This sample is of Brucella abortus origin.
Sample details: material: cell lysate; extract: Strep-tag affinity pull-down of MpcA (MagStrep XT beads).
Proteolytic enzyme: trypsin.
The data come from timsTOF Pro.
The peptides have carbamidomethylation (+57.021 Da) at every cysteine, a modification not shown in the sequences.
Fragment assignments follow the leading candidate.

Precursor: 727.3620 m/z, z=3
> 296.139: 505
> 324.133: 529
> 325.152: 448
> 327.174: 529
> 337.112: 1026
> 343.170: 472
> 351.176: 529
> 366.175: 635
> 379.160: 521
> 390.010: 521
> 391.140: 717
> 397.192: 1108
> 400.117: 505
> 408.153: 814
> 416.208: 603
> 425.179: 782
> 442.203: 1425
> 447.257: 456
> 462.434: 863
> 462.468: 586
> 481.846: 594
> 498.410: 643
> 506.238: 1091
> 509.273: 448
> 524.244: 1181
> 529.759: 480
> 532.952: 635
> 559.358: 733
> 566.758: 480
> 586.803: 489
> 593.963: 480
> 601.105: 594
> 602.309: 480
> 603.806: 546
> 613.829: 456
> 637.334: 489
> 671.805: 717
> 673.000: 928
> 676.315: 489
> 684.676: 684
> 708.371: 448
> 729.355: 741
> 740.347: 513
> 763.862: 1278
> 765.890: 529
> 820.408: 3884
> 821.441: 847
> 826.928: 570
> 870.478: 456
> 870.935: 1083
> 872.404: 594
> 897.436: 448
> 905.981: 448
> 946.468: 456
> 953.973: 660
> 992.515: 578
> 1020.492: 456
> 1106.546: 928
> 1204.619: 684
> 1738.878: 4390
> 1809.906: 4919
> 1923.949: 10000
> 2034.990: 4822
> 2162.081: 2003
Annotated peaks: [(821.441, "y7"), (992.515, "y9 +GN"), (1106.546, "y10 +N"), (602.309, "y11^2 +P"), (763.862, "y14^2 +AHD"), (820.408, "y15^2 +I"), (1738.878, "y16 +V"), (1809.906, "y17 +A"), (1923.949, "y18 +N"), (684.676, "y19^3 +Q"), (442.203, "b5"), (953.973, "y18-NH3^2"), (2034.990, "y19-NH3"), (425.179, "b5-NH3"), (524.244, "b6-NH3"), (637.334, "b7-NH3"), (708.371, "b8-NH3"), (671.805, "b14-NH3^2")]
Proposed sequence: GAQNAVIAHDPNGNFDLDALK [90%]
Modifications: none
Backbone bonds with an ion: 10 of 20
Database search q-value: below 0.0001
Observed mass: 2179.064 Da
Order not shown by the fragments: G1-A2, A8-D10, G13-N14, F15-K21